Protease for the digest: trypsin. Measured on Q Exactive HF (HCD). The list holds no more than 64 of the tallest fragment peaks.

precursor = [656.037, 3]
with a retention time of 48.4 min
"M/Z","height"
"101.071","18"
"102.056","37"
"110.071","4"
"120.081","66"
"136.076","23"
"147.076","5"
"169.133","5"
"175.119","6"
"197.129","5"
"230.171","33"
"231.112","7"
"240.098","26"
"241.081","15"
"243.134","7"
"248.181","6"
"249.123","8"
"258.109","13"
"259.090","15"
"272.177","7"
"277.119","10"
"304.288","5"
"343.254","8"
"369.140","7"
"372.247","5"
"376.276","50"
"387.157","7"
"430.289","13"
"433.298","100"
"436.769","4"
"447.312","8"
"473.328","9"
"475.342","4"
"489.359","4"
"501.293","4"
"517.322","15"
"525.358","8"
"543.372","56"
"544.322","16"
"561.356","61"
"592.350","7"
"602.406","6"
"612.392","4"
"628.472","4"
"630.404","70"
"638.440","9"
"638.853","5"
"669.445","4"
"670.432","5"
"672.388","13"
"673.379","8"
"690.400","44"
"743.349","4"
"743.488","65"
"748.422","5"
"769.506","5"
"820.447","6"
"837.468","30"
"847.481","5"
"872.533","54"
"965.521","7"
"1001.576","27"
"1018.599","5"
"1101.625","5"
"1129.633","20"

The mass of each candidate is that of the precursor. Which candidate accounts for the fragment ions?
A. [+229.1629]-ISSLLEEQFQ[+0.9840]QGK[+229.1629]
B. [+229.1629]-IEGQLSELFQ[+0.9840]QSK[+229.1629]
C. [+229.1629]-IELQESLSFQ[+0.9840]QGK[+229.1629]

[+229.1629]-ISSLLEEQFQ[+0.9840]QGK[+229.1629] (A).

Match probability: 0.98
Fragment matches:
101.07 → Q immonium
102.06 → E immonium
120.08 → F immonium
230.17 → intact tag
240.10 → int. EQ-H2O
243.13 → int. LE
249.12 → int. FQ[+0.9840]-CO
258.11 → int. EQ
277.12 → int. FQ[+0.9840]
343.25 → b1
376.28 → y1
430.29 → b2
433.30 → y2
517.32 → b3
561.36 → y3
602.41 → a4
612.39 → b4-H2O
630.40 → b4
672.39 → y4-H2O
673.38 → y4-NH3
690.40 → y4
743.49 → b5
820.45 → y5-NH3
837.47 → y5
872.53 → b6
965.52 → y6
1001.58 → b7
1129.63 → b8